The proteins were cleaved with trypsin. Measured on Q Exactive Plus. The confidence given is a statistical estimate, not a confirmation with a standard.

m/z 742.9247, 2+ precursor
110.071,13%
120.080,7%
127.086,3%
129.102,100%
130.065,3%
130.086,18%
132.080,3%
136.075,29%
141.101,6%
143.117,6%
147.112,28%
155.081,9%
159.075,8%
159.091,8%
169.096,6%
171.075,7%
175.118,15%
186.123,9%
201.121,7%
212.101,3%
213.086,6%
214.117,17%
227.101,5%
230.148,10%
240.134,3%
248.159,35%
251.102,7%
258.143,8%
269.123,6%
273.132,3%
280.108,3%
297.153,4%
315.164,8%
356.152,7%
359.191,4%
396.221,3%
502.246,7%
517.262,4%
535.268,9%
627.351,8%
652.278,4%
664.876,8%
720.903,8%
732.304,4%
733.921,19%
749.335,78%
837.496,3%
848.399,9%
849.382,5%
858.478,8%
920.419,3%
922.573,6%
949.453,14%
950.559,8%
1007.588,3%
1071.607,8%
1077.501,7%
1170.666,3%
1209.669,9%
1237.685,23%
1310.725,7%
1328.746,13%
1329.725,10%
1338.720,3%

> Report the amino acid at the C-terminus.
K, lysine.

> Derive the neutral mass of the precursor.
The calculation (m/z − 1.00728) × 2 returns 1483.835 Da.

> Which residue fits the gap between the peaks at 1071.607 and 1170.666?
The residue matching the gap of 99.059 is valine (V), residue mass 99.068.

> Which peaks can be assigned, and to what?
147.112: y1+ +K, 248.159: y2+ +T, 535.268: y5+ +GTE, 858.478: y8+ +PLI, 1071.607: y10+ +GR, 1170.666: y11+ +V, 1328.746: y13+ +GT, 664.876: y13++, 214.117: b2+ +[Carbamidomethyl]-VG, 315.164: b3+ +T, 627.351: b6+ +VGR, 837.496: b8+ +PL, 1007.588: b10+ +IG, 1237.685: b12+ +TE, 1338.720: b13+ +T, 130.086: y1-NH3+, 230.148: y2-H2O+, 359.191: y3-H2O+, 517.262: y5-H2O+, 1310.725: y13-H2O+, 297.153: b3-H2O+, 396.221: b4-H2O+, 129.102: a1+, 186.123: a2+, 733.921: precursor-H2O++, 159.075: GT internal, 201.121: TV internal, 240.134: GTV-H2O internal, 258.143: GTV internal

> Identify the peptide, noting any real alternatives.
[Carbamidomethyl]-VGTVGRPLIGTETK [0.85] or something unlisted [0.15]

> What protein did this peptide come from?
Long-chain acyl-CoA synthetase 4 (U5TS58), residues 434 to 447.

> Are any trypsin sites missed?
None were missed.

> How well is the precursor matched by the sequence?
By calculation the m/z is 742.9252, which means an error of -0.7 ppm.